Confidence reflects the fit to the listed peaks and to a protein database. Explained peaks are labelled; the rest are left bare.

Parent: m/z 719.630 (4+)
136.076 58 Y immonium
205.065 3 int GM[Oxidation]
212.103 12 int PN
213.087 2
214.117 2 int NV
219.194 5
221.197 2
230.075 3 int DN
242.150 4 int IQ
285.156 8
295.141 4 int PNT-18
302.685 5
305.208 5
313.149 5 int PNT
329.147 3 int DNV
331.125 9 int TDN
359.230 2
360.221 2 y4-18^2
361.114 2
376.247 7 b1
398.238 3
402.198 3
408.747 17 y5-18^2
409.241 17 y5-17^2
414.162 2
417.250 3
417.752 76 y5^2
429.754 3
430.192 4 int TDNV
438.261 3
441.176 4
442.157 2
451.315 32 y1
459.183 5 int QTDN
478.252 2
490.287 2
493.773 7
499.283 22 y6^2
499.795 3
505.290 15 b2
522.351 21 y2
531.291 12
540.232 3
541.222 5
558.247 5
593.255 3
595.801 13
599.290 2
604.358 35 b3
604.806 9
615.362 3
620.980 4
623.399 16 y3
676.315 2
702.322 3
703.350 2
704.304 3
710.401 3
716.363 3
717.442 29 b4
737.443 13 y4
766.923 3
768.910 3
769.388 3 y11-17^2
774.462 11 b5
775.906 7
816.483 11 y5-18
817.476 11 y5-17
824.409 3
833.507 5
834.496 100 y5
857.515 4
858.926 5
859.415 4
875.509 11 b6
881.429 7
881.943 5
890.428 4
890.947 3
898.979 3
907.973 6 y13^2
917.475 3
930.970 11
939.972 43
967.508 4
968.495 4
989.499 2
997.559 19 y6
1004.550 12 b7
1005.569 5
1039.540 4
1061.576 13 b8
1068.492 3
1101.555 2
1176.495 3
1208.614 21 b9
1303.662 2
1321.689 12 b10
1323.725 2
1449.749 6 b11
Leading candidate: [iTRAQ8plex]-AEVLGTEGM[Oxidation]IQTDNVYPNTAK[iTRAQ8plex] - 99%
PTMs: an iTRAQ 8-plex tag on the N-terminus, oxidation on M9 and an iTRAQ 8-plex tag on K21
Formula: C110[13C]14H203N31[15N]2O42S
Calculated mass: 2874.4894 Da
Explained intensity: 69%
Protein match: Myo-inositol 2-dehydrogenase putative (PHATR_3639, B5Y3B2)
Position in protein: 253-273

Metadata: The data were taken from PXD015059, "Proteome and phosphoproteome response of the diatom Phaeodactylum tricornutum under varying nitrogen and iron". The biological source of the sample is Phaeodactylum tricornutum. Sample details: material: cells. Enzyme used for proteolysis: trypsin. What were the spectra measured on? LTQ Orbitrap Velos.